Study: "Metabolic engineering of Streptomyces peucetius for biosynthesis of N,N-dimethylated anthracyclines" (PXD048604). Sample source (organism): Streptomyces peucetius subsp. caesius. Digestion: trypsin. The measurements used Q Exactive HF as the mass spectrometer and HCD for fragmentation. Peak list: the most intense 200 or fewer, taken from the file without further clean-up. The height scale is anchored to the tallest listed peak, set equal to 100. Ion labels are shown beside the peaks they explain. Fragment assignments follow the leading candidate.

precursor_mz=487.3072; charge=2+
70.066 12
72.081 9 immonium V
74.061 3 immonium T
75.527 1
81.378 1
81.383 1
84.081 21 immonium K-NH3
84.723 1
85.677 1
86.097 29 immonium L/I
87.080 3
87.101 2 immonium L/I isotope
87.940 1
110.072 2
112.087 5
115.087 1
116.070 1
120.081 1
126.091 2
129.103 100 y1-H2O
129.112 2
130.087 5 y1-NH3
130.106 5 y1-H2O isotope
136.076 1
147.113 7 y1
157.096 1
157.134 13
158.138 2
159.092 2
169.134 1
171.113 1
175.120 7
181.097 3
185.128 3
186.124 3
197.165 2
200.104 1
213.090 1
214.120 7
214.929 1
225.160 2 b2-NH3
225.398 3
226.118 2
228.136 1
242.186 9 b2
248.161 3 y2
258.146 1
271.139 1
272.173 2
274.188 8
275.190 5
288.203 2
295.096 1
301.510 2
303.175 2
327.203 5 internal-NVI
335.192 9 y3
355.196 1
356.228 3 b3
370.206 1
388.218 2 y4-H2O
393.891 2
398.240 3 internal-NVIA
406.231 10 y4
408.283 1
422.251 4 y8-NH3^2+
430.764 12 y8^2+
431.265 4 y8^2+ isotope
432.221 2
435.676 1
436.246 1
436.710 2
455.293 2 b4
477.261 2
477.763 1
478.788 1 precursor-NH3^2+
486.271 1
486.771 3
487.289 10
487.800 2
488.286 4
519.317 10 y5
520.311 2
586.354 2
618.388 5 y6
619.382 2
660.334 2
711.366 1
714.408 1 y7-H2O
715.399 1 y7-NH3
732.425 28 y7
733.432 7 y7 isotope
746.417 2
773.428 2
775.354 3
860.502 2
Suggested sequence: LKNVIASTK, 0.99
Mods: none
Calculated mass: 972.5968 Da
Error: +3.1 ppm
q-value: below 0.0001
From protein: DUF6421 family protein (OGH68_04270, A0ABY6I411)
Neutral mass: 972.600 Da